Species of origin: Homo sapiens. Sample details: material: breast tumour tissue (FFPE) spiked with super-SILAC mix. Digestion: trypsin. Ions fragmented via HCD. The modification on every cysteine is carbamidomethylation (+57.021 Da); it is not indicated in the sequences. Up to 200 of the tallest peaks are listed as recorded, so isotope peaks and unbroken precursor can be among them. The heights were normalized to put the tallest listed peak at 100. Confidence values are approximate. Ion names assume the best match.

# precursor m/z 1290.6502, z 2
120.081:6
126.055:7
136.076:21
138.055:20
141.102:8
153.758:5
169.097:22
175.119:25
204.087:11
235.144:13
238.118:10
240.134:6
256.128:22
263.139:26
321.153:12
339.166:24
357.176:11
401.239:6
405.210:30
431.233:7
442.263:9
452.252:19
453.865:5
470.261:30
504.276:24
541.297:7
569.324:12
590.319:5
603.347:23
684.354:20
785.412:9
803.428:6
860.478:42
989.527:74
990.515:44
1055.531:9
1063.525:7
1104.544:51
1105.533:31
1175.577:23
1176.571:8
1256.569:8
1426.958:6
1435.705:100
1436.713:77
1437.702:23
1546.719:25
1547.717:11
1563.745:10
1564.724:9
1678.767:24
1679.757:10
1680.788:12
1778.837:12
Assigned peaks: 175.119 y1+, 405.210 y3+, 504.276 y4+, 603.347 y5+, 860.478 y8+, 989.527 y9+, 1104.544 y10+, 1175.577 y11+, 1435.705 y13+, 1563.745 y14+, 1678.767 y15+, 263.139 b2+, 431.233 b4+, 803.428 b8+, 1546.719 y14-NH3+, 785.412 b8-H2O+, 235.144 a2+, 141.102 int. AP-CO, 169.097 int. AP, 238.118 int. PAS-H2O, 240.134 int. APA, 256.128 int. PAS, 357.176 int. PAST, 401.239 int. STLV, 470.261 int. PASTL, 569.324 int. PASTLV, 136.076 Imm-Y, 1176.571 y11+ 13C, 1436.713 y13+ 13C, 1547.717 y14-NH3+ 13C, 1679.757 y15+ 13C
Suggested sequence: VYAPASTLVDQPYAN[+0.9840]EGTVVVTER [firm, 99%]
Mods: deamidation on N15
Elemental formula: C114H178N28O40
Matched intensity: 71%
Bond coverage: 14 of 23
Protein's organism: Homo sapiens
Measured neutral mass: 2579.286 Da